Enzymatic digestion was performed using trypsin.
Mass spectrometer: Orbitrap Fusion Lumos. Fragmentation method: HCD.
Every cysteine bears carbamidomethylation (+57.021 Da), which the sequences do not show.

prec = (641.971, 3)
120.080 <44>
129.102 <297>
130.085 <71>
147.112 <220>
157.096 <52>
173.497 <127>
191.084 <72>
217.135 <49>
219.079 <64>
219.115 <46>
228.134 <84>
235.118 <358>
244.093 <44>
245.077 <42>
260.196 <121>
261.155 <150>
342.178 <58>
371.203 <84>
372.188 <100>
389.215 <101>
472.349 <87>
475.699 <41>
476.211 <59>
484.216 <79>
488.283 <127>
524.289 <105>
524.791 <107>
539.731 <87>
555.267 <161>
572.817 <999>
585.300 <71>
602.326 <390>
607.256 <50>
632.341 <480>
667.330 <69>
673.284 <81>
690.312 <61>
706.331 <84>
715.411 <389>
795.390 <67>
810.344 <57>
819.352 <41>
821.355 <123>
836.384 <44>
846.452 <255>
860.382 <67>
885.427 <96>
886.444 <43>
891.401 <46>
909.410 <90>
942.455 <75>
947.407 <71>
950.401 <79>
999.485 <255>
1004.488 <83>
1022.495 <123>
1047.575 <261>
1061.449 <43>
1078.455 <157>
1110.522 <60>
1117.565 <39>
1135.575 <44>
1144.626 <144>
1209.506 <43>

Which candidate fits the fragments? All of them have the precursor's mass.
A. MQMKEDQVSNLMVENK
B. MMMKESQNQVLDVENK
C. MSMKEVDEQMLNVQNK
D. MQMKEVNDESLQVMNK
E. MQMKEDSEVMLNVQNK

C. The number of matched b and y ions is 2 for A, 2 for B, 16 for C, 2 for D and 10 for E.

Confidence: secure, 99%
Fragment matches: y1-H2O at 129.10; y1-NH3 at 130.09; y1 at 147.11; a2 at 191.08; b2 at 219.08; y2 at 261.16; y3-H2O at 371.20; y3-NH3 at 372.19; y3 at 389.22; b8²⁺ at 475.70; y4 at 488.28; b9²⁺ at 539.73; y5-NH3 at 585.30; y5 at 602.33; b5 at 607.26; b6 at 706.33; y6 at 715.41; b7 at 821.36; y7 at 846.45; b8 at 950.40; b9 at 1078.46; b10 at 1209.51
Likely also present: GVQGFQDYIEK (2+, m/z 642.32): b2 at 157.10; b4 at 342.18; y5 at 667.33; y6 at 795.39; y7 at 942.46; y8 at 999.49